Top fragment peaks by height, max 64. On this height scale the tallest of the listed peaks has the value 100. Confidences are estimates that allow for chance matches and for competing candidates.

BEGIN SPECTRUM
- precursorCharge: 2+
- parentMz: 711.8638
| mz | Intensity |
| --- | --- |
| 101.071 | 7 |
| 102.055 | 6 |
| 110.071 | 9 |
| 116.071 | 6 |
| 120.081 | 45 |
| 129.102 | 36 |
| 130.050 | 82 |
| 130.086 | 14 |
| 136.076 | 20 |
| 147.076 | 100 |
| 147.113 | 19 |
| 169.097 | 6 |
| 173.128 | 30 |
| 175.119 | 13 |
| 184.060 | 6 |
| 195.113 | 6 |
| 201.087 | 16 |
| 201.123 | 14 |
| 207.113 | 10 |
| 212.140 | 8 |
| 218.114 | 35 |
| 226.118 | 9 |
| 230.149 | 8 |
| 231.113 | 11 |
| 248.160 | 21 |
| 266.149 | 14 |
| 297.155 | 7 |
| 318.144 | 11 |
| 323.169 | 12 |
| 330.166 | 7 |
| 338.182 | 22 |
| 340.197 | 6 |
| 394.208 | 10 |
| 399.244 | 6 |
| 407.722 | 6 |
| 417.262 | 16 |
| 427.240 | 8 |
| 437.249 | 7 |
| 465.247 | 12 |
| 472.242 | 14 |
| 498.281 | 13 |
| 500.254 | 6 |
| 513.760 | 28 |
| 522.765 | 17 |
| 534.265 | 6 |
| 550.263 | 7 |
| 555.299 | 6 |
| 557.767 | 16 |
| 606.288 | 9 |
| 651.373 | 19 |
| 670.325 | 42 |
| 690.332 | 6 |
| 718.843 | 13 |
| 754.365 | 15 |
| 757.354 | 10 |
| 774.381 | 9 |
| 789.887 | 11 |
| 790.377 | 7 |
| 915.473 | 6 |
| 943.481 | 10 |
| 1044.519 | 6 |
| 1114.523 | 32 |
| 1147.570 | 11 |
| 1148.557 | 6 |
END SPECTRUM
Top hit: FLRPHYETMTK
Match confidence: 0.99
Theoretical neutral mass: 1421.7126 Da
Mass error: +0.3 ppm
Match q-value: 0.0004
Taxon: Neurospora crassa
Precursor neutral mass: 1421.713 Da
Stretches of unproven order: F1-R3, P4-H5
Annotated peaks: 102.055 (E immonium), 110.071 (H immonium), 120.081 (F immonium), 129.102 (y1-H2O), 130.086 (y1-NH3), 136.076 (Y immonium), 147.113 (y1), 230.149 (y2-H2O), 248.160 (y2), 407.722 (b6++), 417.262 (b3), 472.242 (b7++), 513.760 (b8-H2O++), 522.765 (b8++), 651.373 (b5), 943.481 (b7), 1044.519 (b8)

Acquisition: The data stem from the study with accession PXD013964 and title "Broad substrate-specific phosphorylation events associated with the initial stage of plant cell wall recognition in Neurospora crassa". In terms of species, the sample is from Neurospora crassa. Sample details: strain: FGSC 2489; genotype: wild type; medium: Vogel's salts, pre-grown on 2% sucrose; treatment: glucomannodextrins; dose: 2 mM; time: 2 minute. The protease used was trypsin. Spectra from Q Exactive.